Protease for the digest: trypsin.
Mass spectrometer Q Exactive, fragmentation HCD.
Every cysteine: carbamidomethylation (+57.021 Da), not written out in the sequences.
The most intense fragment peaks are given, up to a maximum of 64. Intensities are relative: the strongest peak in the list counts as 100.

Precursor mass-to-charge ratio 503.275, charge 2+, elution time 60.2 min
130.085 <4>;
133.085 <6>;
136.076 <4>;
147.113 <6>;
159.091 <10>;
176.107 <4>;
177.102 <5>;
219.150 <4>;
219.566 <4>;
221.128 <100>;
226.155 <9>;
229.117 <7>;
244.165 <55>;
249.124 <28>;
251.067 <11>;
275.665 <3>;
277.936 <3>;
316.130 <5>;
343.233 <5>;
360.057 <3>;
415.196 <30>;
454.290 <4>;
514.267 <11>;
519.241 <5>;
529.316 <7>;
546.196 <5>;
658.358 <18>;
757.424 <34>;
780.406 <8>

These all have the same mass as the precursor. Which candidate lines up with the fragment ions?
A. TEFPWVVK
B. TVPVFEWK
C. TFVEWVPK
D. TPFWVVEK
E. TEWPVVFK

C - TFVEWVPK. Ion matches (b and y): 1 for A, 1 for B, 7 for C, 1 for D and 1 for E.

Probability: 99%
Ion assignments: y1 (147.113), y2 (244.165), y3 (343.233), y4 (529.316), y5 (658.358), y6 (757.424), b2 (249.124), y1-17 (130.085), y2-18 (226.155), a2 (221.128), internal VE (229.117), internal EW (316.130), internal VEW (415.196), internal VEWV (514.267), imm. W (159.091)